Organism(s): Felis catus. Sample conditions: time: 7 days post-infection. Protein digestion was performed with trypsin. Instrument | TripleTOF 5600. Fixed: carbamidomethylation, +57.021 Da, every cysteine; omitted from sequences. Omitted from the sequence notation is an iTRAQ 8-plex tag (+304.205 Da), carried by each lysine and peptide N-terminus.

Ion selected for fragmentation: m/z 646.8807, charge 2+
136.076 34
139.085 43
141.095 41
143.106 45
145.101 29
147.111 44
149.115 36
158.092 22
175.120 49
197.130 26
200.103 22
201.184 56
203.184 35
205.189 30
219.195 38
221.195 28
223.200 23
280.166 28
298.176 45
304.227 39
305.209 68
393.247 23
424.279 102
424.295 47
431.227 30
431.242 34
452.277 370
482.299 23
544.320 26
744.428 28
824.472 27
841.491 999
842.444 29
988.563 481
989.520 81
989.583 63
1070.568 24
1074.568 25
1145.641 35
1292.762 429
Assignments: 158.092 y1-NH3+; 175.120 y1+; 197.130 PV internal; 200.103 AQ internal; 280.166 PVT-H2O internal; 298.176 PVT internal; 424.279 a1+; 431.242 y4+; 452.277 b1+; 482.299 PVTLA internal; 544.320 y5+; 744.428 y7+; 824.472 y8-NH3+; 841.491 y8+; 1292.762 precursor+
Best match: FPVTLAQGR
Confidence: 99%
Not ruled out: nothing close
Modified residues: only the fixed ones
Chemical formula: C52[13C]7H97N16[15N]O15
Precursor error: -6.7 ppm
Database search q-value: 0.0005
Source protein: VWFD domain-containing protein (FCGBP, A0ABI8AHQ9)
Species: Felis catus
Stretches of unproven order: V3-T4, A6-G8